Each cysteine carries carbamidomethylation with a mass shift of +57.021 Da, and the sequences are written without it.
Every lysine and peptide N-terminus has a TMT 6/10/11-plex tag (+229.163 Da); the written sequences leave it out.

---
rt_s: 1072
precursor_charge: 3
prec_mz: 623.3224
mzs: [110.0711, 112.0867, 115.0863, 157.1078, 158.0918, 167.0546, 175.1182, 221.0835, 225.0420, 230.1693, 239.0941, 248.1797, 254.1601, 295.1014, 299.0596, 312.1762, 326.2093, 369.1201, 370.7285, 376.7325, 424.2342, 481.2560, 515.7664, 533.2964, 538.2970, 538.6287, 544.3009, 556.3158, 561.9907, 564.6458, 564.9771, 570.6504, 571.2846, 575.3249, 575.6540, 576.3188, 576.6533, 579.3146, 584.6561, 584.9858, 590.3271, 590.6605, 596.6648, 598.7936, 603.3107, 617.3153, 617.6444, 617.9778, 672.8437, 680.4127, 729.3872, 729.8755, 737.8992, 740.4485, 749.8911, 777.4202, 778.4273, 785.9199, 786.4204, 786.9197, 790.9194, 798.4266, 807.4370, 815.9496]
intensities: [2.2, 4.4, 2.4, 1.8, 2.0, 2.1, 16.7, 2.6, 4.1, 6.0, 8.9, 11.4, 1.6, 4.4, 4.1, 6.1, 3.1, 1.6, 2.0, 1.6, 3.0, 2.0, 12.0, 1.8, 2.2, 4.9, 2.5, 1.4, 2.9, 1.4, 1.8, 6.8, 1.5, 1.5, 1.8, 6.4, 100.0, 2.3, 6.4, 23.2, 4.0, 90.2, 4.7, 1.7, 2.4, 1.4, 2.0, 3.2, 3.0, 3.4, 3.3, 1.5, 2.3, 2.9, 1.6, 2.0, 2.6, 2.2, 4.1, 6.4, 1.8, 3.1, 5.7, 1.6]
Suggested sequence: SSVGMRNS[Phospho]PQALRR
Match confidence: good, 90%
Next best: none
Modifications: phosphorylation on S8 | Elemental formula: C70[13C]4H132N26[15N]O25PS | Precursor mass error: +0.2 ppm | Explained intensity: 35% | Bond coverage: 4 of 13 | From protein: non-specific serine/threonine protein kinase (taok1a, X1WGA8) | Species: Danio rerio | Observed mass: 1866.945 Da
Assigned peaks:
* 175.1182 = y1 +R
* 740.4485 = y6
* 370.7285 = y6^2+
* 424.2342 = b6^2+
* 481.2560 = b7^2+ +N
* 157.1078 = y1-H2O
* 158.0918 = y1-NH3
* 515.7664 = b8-H3PO4^2+
* 798.4266 = b13-H3PO4^2+
* 590.6605 = p-H3PO4^3+
* 617.3153 = p-H2O^3+
* 617.6444 = p-NH3^3+
* 112.0867 = imm(R-NH3)
* 230.1693 = whole tag
* 617.9778 = p-NH3^3+ isotope

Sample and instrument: This one is from Danio rerio. Sample details: material: liver; extract: IMAC phosphopeptide enrichment; tmt mix: wild type and elovl6 knockout livers. Enzyme: trypsin. Which instrument and fragmentation? Q Exactive Plus and HCD.